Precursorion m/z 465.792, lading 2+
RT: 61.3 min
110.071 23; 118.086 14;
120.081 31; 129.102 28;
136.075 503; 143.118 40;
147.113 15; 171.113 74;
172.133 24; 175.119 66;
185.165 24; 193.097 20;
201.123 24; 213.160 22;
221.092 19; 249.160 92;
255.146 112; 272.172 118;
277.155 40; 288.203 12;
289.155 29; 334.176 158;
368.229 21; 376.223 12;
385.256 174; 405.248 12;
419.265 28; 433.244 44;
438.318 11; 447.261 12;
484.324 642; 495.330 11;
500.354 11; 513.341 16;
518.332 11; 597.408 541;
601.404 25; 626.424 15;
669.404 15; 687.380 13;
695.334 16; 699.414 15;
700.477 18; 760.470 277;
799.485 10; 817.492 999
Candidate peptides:
1. IGYLVIPR, confident, 99%
Modified residues: none | Molecular formula: C45H75N11O10 | Calculated monoisotopic mass: 929.5698 Da | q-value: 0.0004 | Observed mass: 929.569 Da | Order taken from the database: none
Labelled peaks: 175.119 is y1, 272.172 is y2, 385.256 is y3, 484.324 is y4, 597.408 is y5, 760.470 is y6, 817.492 is y7, 171.113 is b2, 334.176 is b3, 447.261 is b4, 255.146 is y2-NH3, 368.229 is y3-NH3, 143.118 is a2, 419.265 is a4, 185.165 is internal-LV-CO, 193.097 is internal-GY-CO, 213.160 is internal-LV, 221.092 is internal-GY, 249.160 is internal-YL-CO, 277.155 is internal-YL, 376.223 is internal-YLV, 433.244 is internal-GYLV, 136.075 is imm(Y)

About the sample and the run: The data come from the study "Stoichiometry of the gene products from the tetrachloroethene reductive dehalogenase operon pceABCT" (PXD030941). The digesting enzyme was trypsin. The instrument in this experiment was Orbitrap Exploris 480.